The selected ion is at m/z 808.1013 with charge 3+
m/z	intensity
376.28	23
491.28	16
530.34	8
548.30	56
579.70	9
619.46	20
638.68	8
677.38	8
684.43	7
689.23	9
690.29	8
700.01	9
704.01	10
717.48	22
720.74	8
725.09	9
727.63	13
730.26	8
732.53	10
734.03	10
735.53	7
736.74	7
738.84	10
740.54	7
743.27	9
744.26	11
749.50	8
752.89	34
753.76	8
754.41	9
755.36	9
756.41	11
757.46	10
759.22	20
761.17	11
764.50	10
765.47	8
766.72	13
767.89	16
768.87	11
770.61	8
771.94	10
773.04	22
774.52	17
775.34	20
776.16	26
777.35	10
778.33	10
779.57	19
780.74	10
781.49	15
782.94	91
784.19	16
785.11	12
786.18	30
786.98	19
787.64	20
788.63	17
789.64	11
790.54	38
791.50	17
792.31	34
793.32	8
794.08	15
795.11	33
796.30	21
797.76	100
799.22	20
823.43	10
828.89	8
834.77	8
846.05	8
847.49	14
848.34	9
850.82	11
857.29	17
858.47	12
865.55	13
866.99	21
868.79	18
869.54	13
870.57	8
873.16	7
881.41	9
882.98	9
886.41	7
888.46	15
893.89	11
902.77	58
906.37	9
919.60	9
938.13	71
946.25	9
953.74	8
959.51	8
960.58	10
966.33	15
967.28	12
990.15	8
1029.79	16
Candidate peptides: {"[TMT6plex]-QIESK[Acetyl]TAFQEALDAAGDK[TMT6plex]": "98%"}
Modifications: a TMT 6/10/11-plex tag on the N-terminus, acetylation on K5 and a TMT 6/10/11-plex tag on K18
Chemical formula: C100[13C]8H174N24[15N]2O36
Monoisotopic mass: 2421.2793 Da
Mass error: +1.1 ppm
Intensity explained: 20%
Backbone bonds with an ion: 7 of 17
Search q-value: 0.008
Peak labels: 938.13 is b15^2, 902.77 is b14^2, 548.30 is y3, 752.89 is b11^2, 376.28 is y1, 717.48 is b10^2, 866.99 is b13^2, 619.46 is y4, 491.28 is y2

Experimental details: The sample was obtained from Homo sapiens. Experimental condition: material: cells; health: high grade serous ovarian cancer; extract: acetyl-lysine peptide enrichment (acetylome); multiplexed conditions: cell line pairs (platinum-sensitive and resistant), carboplatin 8 h, 24 h or vehicle, plus bridge channel. Protease used: trypsin. Instrument and fragmentation method: Orbitrap Fusion, CID. Fragment tolerance: 0.5 m/z.